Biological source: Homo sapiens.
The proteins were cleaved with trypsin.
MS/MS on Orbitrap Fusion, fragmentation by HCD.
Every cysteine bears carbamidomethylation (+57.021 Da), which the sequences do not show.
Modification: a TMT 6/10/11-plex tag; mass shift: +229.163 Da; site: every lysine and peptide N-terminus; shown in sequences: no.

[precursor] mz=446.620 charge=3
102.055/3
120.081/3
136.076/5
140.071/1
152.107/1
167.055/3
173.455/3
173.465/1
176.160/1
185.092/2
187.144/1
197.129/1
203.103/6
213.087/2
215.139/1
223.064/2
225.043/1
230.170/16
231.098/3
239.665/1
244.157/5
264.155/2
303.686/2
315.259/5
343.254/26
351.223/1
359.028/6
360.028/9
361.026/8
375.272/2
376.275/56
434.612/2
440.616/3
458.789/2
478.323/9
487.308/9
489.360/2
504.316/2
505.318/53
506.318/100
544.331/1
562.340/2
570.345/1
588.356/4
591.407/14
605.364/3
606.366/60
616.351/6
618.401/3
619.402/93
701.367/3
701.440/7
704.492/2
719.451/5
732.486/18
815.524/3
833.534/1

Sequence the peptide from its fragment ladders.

Precursor: m/z 446.620; charge: 3+; neutral mass: 1336.838 Da.

y-ion ladder, read starting at the C-terminus, from H2O plus a proton (19.018):
y1 376.275: +357.257 = K(+229.16)
y2 505.318: +129.043 = E
y3 606.366: +101.048 = T
y4 719.451: +113.085 = L/I
Step from the final y ion to the whole peptide (MH+): 618.39 = a gap of unknown composition

With a proton (1.007) as the starting point, the b ladder from the N-terminus reads:
b1 343.254: +342.247 = L/I with the terminal +229.16
b2 506.318: +163.064 = Y
b3 619.402: +113.084 = L/I
b4 732.486: +113.084 = L/I
b5 833.534: +101.048 = T
Delta (MH+ - H2O - last b): 486.30 = possibly E + K(+229.16)

The peptide in the match is LYLLTEK, at 1336.837 Da by calculation. Note that the steps do not separate L from I.

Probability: 99%
Fragment matches: 506.318 [b2], 619.402 [b3], 606.366 [y3], 376.275 [y1], 505.318 [y2], 343.254 [b1], 732.486 [b4], 230.170 [cleaved tag], 591.407 [a3], 487.308 [y2-H2O], 478.323 [a2], 701.440 [y4-H2O], 203.103 [TE-CO internal], 315.259 [a1], 719.451 [y4], 244.157 [y2-H2O^2], 136.076 [imm. Y], 588.356 [y3-H2O], 815.524 [b5-H2O], 440.616 [p-H2O^3], 231.098 [TE internal], 102.055 [imm. E], 704.492 [a4], 213.087 [TE-H2O internal], 303.686 [y3^2], 833.534 [b5], 215.139 [LT internal], 351.223 [y4-H2O^2], 187.144 [LT-CO internal], 197.129 [LT-H2O internal]